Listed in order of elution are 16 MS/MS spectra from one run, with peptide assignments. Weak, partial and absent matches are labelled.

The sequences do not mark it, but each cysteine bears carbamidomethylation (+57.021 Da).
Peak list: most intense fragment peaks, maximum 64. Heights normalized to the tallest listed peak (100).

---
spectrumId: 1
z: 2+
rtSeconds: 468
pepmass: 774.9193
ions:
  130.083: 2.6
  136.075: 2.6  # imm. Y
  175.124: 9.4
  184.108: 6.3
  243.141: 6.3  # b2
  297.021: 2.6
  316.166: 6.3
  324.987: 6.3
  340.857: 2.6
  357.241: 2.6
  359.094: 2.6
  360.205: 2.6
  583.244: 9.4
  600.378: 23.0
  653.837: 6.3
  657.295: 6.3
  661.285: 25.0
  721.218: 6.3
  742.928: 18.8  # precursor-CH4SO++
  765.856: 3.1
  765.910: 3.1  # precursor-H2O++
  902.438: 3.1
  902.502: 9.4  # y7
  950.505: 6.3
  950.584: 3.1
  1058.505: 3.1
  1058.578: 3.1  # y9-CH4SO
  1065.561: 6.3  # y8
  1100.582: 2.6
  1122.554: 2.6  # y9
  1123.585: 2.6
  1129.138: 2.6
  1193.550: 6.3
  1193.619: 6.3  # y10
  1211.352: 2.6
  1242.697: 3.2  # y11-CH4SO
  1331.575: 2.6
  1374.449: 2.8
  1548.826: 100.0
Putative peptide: NKIAGYTTHLM[+15.9949]KR, probability 90%

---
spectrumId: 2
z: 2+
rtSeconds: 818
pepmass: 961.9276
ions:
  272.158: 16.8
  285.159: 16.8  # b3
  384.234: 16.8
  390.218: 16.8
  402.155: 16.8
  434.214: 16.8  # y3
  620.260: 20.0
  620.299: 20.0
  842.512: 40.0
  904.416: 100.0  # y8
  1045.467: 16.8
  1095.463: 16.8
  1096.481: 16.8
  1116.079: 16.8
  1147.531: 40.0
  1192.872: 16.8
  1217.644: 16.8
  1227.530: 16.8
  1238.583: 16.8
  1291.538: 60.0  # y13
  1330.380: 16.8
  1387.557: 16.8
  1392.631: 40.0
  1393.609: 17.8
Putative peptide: NVAVM[+15.9949]TSGGDAPGMNACVR, probability 60%; or anything else, probability 40%

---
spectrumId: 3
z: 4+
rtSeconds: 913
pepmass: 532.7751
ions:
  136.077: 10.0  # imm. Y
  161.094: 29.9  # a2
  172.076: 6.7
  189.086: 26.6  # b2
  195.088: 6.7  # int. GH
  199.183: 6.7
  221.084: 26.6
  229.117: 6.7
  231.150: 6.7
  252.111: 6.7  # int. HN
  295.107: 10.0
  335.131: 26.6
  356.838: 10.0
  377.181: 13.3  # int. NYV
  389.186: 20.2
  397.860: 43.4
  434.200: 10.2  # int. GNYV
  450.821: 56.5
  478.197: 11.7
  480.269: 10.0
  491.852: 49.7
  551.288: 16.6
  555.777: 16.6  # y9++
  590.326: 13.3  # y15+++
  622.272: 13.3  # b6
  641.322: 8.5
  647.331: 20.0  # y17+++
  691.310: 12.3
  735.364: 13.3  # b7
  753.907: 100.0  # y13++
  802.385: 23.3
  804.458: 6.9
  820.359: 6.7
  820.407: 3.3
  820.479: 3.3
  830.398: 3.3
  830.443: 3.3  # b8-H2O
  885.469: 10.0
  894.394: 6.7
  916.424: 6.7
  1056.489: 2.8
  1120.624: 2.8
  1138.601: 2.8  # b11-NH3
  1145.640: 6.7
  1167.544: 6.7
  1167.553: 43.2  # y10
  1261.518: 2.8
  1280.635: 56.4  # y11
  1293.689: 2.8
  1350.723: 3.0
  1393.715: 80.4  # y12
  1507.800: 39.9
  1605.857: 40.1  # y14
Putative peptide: TSGNYVIIIGHNPDENKTR, probability 90%

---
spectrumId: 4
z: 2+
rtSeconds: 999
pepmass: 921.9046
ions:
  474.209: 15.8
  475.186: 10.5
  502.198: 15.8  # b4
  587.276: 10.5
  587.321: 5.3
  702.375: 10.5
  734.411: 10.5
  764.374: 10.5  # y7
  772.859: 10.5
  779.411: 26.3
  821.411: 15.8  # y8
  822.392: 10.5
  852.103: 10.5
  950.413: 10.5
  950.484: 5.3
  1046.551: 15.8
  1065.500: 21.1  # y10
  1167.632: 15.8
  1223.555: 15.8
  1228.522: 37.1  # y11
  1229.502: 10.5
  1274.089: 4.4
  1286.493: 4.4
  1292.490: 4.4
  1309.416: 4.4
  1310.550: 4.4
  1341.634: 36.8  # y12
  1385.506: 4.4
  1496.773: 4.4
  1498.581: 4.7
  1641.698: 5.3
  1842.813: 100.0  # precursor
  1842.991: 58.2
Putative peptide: AEDWLYDEGDDSTKAK, probability 90%

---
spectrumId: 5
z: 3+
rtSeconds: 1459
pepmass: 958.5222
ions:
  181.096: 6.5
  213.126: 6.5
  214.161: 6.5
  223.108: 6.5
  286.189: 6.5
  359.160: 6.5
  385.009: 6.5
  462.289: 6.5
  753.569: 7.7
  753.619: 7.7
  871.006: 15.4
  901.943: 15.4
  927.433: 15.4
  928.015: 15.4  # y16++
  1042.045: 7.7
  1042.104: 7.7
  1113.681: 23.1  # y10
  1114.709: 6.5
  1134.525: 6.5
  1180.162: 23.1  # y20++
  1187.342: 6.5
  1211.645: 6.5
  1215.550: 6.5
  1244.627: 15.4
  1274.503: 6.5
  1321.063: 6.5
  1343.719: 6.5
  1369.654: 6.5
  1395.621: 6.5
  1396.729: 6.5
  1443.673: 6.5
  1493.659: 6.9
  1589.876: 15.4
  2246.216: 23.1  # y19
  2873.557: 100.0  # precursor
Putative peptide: SAVKELYEVDVQYVHTLVRPNGTKK, probability 60%; or anything else, probability 40%

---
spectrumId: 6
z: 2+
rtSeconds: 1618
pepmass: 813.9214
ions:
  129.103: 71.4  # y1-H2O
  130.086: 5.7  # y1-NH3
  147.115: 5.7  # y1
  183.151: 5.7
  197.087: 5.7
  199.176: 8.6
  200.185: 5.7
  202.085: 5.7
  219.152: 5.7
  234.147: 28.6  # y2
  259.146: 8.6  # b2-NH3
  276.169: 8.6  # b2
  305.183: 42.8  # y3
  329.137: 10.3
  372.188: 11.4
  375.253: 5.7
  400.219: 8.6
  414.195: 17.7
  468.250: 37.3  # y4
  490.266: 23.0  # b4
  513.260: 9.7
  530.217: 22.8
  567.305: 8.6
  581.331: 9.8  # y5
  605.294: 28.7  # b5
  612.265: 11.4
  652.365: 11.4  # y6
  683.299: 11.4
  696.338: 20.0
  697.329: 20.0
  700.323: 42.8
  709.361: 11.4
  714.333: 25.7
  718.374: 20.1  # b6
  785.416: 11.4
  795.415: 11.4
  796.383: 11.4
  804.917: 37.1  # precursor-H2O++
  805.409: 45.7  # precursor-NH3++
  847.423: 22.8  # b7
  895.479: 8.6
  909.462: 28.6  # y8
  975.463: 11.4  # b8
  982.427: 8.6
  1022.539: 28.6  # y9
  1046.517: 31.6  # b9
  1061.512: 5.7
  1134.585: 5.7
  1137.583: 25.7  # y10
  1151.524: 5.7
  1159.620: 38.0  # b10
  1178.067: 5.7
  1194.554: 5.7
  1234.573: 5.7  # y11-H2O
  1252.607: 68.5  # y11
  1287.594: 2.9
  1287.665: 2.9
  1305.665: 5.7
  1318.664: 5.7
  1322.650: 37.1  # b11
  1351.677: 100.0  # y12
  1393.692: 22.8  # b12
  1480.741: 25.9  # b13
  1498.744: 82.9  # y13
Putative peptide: KFVDDLEQALYASK, probability 99%

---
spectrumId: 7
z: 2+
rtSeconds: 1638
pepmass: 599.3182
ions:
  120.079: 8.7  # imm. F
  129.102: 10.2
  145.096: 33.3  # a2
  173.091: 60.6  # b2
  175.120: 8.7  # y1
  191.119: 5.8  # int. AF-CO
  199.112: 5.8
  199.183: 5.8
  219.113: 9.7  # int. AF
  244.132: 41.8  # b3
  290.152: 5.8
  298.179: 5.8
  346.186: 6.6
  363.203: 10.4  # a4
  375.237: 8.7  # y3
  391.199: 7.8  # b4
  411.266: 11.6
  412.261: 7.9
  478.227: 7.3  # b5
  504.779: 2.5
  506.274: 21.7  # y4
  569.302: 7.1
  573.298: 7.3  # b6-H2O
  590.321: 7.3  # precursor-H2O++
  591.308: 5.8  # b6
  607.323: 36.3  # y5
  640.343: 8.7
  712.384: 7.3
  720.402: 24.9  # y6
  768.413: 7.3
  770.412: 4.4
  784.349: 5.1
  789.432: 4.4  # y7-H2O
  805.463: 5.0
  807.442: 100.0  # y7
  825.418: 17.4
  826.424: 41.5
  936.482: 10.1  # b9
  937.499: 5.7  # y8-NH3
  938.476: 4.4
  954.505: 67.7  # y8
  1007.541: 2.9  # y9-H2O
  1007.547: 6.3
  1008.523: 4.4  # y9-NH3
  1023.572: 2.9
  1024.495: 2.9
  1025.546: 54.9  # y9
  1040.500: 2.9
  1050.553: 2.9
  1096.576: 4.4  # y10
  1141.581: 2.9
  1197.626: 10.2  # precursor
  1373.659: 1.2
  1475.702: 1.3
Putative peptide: TAAFSLTMLSR, probability 99%

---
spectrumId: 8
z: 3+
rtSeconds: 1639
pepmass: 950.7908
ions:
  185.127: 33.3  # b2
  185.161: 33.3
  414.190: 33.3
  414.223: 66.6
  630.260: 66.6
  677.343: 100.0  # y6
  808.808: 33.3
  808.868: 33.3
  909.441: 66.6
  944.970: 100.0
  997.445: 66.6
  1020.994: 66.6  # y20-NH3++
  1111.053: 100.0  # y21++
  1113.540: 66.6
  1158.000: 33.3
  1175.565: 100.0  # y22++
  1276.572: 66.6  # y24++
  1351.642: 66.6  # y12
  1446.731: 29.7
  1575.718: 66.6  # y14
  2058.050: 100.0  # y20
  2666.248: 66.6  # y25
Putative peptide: LANDSEYGLAAGIHSTNMNTIMSVANR, probability 90%

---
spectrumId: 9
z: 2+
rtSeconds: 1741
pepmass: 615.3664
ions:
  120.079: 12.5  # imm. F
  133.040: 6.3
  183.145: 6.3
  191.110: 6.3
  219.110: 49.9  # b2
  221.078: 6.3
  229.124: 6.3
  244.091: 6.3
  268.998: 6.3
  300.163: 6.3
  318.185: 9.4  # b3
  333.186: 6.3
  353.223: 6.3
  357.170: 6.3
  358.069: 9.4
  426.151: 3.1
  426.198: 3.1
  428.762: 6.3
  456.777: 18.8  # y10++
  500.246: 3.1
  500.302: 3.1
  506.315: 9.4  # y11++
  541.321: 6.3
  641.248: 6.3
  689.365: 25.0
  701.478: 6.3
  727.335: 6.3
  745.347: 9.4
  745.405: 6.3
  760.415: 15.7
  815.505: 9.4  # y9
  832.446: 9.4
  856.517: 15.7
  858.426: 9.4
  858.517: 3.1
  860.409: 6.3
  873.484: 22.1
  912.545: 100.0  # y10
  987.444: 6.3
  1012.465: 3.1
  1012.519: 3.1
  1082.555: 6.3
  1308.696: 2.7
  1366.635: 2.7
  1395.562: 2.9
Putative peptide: FAVPGGLIGLGTK, probability 90%

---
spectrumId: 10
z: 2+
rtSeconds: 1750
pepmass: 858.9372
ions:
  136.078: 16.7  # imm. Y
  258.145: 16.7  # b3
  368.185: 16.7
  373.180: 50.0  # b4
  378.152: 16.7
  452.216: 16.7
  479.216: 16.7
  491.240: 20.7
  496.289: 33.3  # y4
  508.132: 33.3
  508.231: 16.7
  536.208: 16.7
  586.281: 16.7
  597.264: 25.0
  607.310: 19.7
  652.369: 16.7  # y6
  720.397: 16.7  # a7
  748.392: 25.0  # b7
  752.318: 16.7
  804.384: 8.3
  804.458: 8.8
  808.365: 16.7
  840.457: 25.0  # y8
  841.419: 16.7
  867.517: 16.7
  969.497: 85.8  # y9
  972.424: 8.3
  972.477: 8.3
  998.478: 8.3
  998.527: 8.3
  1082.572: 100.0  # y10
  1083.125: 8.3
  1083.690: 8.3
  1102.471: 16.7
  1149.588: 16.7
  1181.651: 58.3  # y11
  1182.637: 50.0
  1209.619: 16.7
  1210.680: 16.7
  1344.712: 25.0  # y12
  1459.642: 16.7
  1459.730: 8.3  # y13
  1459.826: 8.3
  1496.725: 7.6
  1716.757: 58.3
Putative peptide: TGVDYVIESTGVFTTK, probability 90%

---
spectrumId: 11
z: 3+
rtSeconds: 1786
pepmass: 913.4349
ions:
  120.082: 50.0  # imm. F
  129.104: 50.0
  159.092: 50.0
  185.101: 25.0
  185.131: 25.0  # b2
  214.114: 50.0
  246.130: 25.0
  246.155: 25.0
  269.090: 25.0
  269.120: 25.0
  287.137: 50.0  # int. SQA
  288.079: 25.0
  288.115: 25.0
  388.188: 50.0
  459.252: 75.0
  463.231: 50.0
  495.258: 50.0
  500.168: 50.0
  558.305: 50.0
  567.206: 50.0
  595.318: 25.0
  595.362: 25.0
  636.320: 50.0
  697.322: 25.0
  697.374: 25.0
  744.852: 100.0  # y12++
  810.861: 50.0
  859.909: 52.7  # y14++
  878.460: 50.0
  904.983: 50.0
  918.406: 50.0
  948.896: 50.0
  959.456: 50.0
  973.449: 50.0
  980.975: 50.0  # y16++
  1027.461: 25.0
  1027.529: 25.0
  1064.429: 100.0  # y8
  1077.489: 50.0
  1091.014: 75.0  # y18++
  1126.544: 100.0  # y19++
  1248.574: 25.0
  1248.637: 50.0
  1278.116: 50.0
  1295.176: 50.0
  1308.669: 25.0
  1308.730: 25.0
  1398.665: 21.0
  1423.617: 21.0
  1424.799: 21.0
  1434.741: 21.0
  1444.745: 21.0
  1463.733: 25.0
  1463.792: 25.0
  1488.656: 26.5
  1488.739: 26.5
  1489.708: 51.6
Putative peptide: IASSQAGYLEVMPLTLCSHDENFR, probability 90%

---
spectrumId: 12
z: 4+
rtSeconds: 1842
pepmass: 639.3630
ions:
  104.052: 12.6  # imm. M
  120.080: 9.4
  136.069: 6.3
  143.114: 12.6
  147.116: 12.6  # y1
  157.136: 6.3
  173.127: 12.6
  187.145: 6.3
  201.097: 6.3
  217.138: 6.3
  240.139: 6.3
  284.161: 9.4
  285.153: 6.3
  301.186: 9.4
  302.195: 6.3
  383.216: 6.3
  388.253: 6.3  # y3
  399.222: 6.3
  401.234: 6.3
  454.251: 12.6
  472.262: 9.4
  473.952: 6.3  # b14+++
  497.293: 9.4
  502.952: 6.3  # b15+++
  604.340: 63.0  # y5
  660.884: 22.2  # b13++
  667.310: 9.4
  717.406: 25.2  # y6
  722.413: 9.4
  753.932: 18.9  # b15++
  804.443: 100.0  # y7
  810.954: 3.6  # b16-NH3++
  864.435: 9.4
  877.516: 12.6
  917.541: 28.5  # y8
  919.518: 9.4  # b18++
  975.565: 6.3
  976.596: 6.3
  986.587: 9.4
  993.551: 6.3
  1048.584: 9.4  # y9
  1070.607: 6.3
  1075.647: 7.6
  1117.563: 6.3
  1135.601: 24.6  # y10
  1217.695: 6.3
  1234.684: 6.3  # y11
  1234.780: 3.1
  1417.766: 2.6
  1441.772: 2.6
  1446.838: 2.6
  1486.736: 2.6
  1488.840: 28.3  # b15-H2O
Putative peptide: KGKLPIVDGQGNLVSMISLTDLQK, probability 90%

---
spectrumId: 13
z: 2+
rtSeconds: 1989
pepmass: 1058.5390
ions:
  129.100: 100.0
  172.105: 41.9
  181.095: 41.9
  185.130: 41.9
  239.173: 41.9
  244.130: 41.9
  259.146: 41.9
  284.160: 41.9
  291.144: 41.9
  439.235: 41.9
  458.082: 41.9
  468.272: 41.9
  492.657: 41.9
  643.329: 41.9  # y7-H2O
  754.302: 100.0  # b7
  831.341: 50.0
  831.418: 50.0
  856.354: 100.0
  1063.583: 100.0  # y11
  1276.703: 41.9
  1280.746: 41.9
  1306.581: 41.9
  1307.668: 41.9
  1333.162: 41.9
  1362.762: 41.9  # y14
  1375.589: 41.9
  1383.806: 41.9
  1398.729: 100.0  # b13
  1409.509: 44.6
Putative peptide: [+42.0106]-SAPFGDHVSIVVFGASGDLAK, probability 60%; or anything else, probability 40%

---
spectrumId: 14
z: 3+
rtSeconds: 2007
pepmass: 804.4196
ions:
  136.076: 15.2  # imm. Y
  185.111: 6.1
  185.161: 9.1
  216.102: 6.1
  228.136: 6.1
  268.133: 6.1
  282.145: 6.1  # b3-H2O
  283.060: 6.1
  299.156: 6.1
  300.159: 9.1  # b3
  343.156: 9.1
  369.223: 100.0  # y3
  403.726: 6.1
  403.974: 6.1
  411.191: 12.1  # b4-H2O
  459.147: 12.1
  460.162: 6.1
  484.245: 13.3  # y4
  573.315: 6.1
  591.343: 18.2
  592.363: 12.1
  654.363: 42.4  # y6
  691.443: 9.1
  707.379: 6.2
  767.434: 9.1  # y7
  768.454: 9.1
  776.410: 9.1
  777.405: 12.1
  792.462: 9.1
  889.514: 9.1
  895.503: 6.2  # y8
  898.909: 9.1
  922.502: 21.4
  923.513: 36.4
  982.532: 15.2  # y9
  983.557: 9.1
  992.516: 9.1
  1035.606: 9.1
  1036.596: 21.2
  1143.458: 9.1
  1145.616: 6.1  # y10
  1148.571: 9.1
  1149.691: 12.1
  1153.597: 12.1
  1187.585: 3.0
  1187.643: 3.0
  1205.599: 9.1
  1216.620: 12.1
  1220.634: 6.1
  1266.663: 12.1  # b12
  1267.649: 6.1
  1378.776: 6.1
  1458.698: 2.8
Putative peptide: EAVELPLTQGDLYSQIGIDPPR, probability 90%

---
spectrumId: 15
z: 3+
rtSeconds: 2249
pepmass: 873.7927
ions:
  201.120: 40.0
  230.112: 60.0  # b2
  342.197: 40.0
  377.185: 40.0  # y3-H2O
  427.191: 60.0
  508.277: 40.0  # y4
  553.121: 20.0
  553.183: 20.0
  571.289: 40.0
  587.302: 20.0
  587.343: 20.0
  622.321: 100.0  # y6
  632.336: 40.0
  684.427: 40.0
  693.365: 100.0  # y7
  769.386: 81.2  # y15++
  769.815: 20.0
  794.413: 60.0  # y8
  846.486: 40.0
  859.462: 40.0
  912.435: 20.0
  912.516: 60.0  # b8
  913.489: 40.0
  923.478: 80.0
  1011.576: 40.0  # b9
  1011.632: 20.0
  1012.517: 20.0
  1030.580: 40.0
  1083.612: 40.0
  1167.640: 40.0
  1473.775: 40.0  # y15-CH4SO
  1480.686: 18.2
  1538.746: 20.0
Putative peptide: TQDLLLLDVAPLSM[+15.9949]GIETAGGIM[+15.9949]TK, probability 90%

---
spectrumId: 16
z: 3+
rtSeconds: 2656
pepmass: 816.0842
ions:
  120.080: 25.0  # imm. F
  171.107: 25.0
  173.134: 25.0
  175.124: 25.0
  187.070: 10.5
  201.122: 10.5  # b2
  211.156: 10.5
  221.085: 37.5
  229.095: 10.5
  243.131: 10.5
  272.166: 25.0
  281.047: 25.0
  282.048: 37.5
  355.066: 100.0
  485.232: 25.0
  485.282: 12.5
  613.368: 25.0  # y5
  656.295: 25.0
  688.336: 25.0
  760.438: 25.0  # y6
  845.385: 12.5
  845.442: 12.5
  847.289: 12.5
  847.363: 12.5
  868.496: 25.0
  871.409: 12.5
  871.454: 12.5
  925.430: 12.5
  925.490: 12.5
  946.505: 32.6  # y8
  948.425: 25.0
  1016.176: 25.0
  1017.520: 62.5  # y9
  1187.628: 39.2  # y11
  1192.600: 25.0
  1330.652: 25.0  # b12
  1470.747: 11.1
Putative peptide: SIEGVAQWPYQAVADAFEVIPR, probability 90%

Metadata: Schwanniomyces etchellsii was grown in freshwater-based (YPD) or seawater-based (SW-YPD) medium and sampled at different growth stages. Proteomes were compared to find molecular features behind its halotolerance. The digesting enzyme was trypsin. The instrument in this experiment was TripleTOF 6600+.